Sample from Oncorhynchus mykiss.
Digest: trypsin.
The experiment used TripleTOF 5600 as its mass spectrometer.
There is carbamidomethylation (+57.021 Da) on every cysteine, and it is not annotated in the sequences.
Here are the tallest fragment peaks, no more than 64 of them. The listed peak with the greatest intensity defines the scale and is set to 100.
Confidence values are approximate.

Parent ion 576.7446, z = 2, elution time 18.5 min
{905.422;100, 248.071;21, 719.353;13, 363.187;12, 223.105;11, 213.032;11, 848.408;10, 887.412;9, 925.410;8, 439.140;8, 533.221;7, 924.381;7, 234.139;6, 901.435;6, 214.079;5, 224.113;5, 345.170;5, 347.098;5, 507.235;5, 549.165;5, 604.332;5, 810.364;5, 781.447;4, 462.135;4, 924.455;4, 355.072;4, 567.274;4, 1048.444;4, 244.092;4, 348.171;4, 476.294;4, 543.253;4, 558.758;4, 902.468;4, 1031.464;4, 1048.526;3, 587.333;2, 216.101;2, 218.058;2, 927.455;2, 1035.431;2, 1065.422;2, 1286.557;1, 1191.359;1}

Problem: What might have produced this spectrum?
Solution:
- SCGEDQLESK	0.99

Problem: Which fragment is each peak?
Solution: y(3) at 363.187, y(5) at 604.332, y(6) at 719.353, y(7) at 848.408, y(8) at 905.422, y(9)++ at 533.221, b(2) at 248.071, b(5) at 549.165, y(3)-H2O at 345.170, y(8)-H2O at 887.412, y(9)-NH3 at 1048.444, internal-CG at 218.058, internal-DQ at 244.092

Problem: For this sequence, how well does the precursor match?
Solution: Expected m/z 576.7455; deviation -1.6 ppm.

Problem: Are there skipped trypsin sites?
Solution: No, none.